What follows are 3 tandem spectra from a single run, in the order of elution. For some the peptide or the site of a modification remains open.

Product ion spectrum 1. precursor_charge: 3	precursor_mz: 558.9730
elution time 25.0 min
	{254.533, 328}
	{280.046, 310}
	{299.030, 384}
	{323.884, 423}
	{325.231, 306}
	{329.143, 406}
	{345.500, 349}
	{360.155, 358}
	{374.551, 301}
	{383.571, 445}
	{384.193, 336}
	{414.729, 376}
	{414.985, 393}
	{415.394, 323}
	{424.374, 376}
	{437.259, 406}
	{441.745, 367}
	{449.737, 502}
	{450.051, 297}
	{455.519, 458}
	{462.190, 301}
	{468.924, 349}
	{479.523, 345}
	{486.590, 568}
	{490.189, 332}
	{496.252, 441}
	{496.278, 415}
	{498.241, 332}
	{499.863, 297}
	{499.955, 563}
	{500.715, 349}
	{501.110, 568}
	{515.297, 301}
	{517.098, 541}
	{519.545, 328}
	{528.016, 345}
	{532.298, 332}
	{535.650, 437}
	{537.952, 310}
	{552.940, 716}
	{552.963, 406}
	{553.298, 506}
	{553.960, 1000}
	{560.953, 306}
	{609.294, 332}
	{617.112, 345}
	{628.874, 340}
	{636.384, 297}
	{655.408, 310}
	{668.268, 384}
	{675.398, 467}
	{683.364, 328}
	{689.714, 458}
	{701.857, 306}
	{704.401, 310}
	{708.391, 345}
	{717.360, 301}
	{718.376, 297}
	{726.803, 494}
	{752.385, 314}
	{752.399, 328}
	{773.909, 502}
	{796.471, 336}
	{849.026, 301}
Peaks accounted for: y8-NH3++ (449.737), precursor-H2O+++ (552.963), precursor-NH3+++ (553.298), y12++ (717.360), y13++ (773.909)
Best hit: KIEEIFKKAGHPFM 0.35

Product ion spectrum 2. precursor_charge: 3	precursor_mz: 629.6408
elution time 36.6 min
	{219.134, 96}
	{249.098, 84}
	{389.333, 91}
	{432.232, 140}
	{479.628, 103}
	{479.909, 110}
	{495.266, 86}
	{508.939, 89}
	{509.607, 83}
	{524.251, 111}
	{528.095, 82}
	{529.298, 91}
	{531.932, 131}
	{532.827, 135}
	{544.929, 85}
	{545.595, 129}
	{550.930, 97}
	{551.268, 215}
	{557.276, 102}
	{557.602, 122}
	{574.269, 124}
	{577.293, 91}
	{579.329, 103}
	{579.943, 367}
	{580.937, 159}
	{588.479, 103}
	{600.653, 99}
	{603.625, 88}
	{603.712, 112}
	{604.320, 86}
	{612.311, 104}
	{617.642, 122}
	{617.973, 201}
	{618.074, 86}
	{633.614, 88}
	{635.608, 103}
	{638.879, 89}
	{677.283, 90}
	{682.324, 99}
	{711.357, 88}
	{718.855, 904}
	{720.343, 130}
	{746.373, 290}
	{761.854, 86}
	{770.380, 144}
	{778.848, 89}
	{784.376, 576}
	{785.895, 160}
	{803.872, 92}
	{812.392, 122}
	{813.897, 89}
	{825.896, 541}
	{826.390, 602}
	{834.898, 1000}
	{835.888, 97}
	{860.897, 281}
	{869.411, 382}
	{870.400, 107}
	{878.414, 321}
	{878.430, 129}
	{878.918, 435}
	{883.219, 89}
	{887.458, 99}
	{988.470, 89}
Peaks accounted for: y2+ (219.134), b5+ (529.298), b11++ (604.320), b13++ (718.855), y14-H2O++ (778.848), b14++ (784.376), b15-H2O++ (825.896), b15-NH3++ (826.390), b15++ (834.898), y15-NH3++ (835.888), b16++ (878.414), b16++ 13C (878.918)
Best hit: KAISEELDHALNDMTSI 0.90

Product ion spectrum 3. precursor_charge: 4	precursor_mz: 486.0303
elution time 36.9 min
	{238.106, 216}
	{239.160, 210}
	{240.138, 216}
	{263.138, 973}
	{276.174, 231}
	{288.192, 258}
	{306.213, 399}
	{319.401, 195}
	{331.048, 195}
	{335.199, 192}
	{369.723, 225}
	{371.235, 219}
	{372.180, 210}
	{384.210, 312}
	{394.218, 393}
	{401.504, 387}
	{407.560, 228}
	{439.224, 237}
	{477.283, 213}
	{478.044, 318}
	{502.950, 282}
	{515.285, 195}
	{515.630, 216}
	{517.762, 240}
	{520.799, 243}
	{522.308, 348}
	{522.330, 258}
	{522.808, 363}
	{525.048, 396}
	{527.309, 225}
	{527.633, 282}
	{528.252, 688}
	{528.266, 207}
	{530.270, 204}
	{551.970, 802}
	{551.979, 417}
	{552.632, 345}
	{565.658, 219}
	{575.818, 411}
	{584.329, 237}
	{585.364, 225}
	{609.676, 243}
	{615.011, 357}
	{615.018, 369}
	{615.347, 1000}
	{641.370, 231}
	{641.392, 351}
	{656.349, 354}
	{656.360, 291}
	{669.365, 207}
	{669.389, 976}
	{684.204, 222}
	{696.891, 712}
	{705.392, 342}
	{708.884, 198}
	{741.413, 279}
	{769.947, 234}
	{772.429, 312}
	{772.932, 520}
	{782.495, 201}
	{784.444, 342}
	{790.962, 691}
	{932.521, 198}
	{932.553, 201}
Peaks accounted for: y2+ (263.138), y7-NH3++ (384.210), y13+++ (515.285), y9++ (522.808), y5+ (528.252), y6+ (656.349), y13++ (772.429), y13++ 13C (772.932), y7+ (784.444)
Best hit: VGLQKIEEIFKKAGHPF 0.90

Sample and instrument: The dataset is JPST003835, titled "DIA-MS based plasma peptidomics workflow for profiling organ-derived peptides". Material from Mus musculus was analysed. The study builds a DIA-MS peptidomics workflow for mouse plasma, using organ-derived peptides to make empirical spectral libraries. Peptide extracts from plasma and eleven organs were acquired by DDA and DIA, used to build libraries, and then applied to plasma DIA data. Endogenous peptide extraction from mouse plasma (6 µL equivalent) and organs (400 µg equivalent); timsTOF HT LC-MS with DDA and DIA acquisition; some liver DDA runs compare precursor charge ranges 1-5 and 2-5. Experimental condition: material: muscle; extract: endogenous peptide extract. The experiment did not involve protease digestion of the sample. MS instrument: timsTOF HT.